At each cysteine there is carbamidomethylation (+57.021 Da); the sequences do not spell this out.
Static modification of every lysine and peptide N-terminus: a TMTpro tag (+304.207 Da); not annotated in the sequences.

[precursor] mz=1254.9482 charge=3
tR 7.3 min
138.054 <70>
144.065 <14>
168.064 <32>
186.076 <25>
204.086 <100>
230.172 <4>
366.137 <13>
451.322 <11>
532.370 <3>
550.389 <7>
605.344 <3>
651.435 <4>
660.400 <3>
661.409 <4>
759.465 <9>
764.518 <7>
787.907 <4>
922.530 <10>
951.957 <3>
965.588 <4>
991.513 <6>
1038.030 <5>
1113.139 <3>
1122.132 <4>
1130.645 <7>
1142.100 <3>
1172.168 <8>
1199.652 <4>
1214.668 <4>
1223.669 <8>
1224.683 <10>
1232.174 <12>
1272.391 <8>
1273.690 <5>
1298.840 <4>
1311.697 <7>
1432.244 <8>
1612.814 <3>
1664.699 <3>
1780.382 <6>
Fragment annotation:
204.086  oxonium HexNAc
138.054  oxonium HexNAc fragment
168.064  oxonium HexNAc-2H2O
186.076  oxonium HexNAc-H2O
144.065  oxonium HexNAc fragment
366.137  oxonium HexHexNAc
1232.174  Y1++
451.322  y1
922.530  b5
759.465  b4
1130.645  Y0++
764.518  y4
550.389  y2
965.588  y6
651.435  y3
661.409  b3 13C
660.400  b3
Interpretation: NLQVYN[Glycan:HexNAc5Hex3]ATSNSLTVK selected as M+1
Confidence: 90%
Alternative assignments: none
Chemical formula: C145[13C]14H263N27[15N]4O71
Explained intensity: 75%
Cleavages seen: 8 of 14
Protein: Collagen alpha-1(XII) chain (COL12A1, Q99715)
Residues: 1758-1772
Species: Homo sapiens
Order not shown by the fragments: N1-Q3, N6-S9, N10-S11

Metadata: The sample is from Homo sapiens. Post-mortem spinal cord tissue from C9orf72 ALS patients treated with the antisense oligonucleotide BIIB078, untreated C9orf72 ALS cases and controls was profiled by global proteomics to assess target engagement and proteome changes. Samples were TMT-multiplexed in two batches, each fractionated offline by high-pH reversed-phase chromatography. Enzyme used for proteolysis: trypsin. Measured on Orbitrap Astral (HCD).